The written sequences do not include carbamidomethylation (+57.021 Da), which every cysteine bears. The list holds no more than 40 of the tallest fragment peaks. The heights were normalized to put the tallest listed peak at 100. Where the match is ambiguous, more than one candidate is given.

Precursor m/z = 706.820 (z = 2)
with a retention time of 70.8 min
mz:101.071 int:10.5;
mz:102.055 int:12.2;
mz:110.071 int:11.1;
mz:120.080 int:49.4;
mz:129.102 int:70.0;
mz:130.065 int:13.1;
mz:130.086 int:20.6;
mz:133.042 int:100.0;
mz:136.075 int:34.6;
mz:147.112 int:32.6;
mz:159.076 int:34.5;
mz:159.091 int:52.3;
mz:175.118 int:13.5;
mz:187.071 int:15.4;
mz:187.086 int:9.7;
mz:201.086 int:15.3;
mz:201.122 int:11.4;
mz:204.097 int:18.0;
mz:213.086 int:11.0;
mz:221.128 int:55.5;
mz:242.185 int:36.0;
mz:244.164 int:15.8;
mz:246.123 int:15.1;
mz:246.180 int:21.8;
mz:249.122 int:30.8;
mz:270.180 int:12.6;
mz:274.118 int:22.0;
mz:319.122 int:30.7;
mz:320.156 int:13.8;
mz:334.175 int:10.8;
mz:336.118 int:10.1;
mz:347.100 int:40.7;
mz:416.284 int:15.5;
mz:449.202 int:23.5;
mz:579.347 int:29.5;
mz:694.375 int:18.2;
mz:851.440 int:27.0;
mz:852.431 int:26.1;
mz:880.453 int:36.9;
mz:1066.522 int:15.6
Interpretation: DACWWDYGLVK
Assignment confidence: 0.99
Modifications: only the fixed ones
Chemical formula: C66H89N15O18S
Share of listed intensity explained: 57%
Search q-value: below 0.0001
Source protein: Uncharacterized protein (PTTT1_LOCUS44190, A0A8J9XB89)
Organism: Phaeodactylum tricornutum
Measured neutral mass: 1411.625 Da
Ion assignments:
mz,ion
147.112,y1
246.180,y2
416.284,y4
579.347,y5
694.375,y6
880.453,y7
1066.522,y8
187.071,b2
347.100,b3
129.102,y1-18
130.086,y1-17
159.076,a2
270.180,int. GLV
334.175,int. YGL
336.118,int. DYG
449.202,int. DYGL
133.042,C(cam) immonium
136.075,Y immonium
159.091,W immonium

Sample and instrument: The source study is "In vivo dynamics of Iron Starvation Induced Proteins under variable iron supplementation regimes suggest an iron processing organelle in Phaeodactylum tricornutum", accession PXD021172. The biological material was derived from Phaeodactylum tricornutum. The sample: material: cells. The digestion used trypsin. Note that the instrument was Q Exactive Plus.